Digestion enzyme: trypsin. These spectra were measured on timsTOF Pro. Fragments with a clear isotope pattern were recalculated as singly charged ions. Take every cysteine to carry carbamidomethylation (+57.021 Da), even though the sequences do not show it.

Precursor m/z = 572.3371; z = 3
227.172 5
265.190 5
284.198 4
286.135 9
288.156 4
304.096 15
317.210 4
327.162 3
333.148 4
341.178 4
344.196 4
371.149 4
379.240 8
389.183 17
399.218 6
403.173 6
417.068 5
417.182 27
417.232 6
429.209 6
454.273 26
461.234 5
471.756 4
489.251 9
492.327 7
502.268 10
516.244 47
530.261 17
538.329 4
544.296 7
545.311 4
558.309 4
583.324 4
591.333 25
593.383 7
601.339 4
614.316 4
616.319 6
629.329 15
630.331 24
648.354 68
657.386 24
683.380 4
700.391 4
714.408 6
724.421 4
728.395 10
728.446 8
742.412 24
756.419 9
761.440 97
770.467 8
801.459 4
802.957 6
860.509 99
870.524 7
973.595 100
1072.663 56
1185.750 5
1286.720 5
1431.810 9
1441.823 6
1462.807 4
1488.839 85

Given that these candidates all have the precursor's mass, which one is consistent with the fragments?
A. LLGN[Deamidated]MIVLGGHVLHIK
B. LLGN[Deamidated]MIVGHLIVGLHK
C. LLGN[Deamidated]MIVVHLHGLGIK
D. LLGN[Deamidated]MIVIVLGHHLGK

D
Matched b and y ions: 13 for A, 13 for B, 12 for C and 17 for D.

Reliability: 0.98
Ions assigned: 227.17 is b2, 284.20 is b3, 304.10 is GN[Deamidated]M internal, 344.20 is MIV internal, 399.22 is b4, 417.18 is LGN[Deamidated]M internal, 454.27 is y4, 502.27 is a5, 530.26 is b5, 591.33 is y5, 593.38 is y11++, 648.35 is y6, 742.41 is b7, 761.44 is y7, 801.46 is y15++, 860.51 is y8, 973.60 is y9, 1072.66 is y10, 1185.75 is y11, 1431.81 is y13, 1488.84 is y14